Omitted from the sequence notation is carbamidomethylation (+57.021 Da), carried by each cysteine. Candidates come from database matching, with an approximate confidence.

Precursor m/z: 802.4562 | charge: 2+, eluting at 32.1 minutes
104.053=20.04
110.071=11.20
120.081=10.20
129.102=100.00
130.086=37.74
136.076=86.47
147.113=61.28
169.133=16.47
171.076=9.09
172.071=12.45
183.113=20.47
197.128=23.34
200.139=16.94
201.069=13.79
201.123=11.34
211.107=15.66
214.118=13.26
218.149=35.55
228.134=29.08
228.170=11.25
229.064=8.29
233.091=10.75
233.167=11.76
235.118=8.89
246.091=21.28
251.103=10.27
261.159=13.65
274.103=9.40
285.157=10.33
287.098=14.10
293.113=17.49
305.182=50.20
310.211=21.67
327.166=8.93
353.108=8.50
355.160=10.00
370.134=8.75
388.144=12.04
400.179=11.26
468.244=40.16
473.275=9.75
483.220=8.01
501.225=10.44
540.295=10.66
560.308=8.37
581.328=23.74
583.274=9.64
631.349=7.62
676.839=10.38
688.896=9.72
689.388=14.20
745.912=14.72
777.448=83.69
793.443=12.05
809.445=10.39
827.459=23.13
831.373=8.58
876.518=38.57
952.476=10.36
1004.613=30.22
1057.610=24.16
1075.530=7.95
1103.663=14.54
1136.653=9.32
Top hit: LNGDTVKVPVLYSAK
Assignment confidence: 99%
Modifications: none
Molecular formula: C73H122N18O22
Theoretical neutral mass: 1602.8981 Da
Mass error: -0.2 ppm
Explained intensity: 75%
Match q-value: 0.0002
Observed mass: 1602.898 Da
What each peak is: y1-H2O = 129.102, y1-NH3 = 130.086, imm Y = 136.076, y1 = 147.113, internal-VP-CO = 169.133, internal-NG = 172.071, internal-VP = 197.128, a2 = 200.139, y2-NH3 = 201.123, b2-NH3 = 211.107, y2 = 218.149, b2 = 228.134, internal-VK = 228.170, internal-YS-H2O = 233.091, internal-YS = 251.103, internal-GDT = 274.103, b3 = 285.157, internal-NGD = 287.098, y3 = 305.182, internal-PVL = 310.211, internal-NGDT = 388.144, b4 = 400.179, y4 = 468.244, internal-PVLY = 473.275, b5-H2O = 483.220, b5 = 501.225, internal-PVLYS = 560.308, y5 = 581.328, b6-NH3 = 583.274, y13^2 = 688.896, y14^2 = 745.912, y7 = 777.448, parent-H2O^2 = 793.443, b8-H2O = 809.445, b8 = 827.459, y8 = 876.518, y9 = 1004.613, b11 = 1136.653

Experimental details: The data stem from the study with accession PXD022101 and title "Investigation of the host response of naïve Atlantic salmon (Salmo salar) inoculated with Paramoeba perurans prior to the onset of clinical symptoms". organism=Salmo salar. Recorded for this sample: material: blood serum. The digestion used trypsin. Spectra from Q Exactive, fragmentation method HCD.